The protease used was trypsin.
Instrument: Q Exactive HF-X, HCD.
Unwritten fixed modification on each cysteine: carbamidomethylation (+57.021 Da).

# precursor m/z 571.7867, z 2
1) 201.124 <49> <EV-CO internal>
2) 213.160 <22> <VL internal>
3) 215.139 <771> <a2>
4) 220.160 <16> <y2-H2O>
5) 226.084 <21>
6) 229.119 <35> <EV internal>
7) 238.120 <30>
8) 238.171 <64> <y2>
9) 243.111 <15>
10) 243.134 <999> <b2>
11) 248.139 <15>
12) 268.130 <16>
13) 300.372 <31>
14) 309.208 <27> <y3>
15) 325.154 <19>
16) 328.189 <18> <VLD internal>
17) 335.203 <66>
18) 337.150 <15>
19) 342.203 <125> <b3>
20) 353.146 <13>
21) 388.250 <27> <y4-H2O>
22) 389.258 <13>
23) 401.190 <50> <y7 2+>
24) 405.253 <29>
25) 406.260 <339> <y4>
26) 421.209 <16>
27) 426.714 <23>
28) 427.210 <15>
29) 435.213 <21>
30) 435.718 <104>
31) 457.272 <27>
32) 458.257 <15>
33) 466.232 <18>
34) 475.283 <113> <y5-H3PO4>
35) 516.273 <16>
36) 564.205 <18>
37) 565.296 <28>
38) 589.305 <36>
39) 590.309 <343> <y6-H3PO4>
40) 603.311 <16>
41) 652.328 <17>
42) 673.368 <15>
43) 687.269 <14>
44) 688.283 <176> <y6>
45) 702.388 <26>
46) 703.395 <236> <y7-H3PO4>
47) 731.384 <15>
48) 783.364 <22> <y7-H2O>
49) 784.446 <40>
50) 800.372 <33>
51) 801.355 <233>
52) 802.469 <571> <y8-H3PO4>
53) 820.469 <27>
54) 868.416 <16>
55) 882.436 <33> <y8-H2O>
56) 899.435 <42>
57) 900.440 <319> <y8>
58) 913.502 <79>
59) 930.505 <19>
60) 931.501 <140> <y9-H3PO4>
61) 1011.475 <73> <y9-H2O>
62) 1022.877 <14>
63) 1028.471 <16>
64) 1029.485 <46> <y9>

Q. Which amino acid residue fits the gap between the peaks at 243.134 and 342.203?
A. A residue mass of 99.068, that of valine (V), matches the observed gap of 99.069.

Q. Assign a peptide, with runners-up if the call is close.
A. IEVLDS[Phospho]PASK[Label:2H(4)] (prob. 99%)

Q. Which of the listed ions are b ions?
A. b2 and b3.

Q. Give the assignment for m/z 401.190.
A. Identity of m/z 401.190: y7 2+ - the last 7 residues (LDSPASK), charge 2+.

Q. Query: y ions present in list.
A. y2, y3, y4, y6, y7, y8 and y9.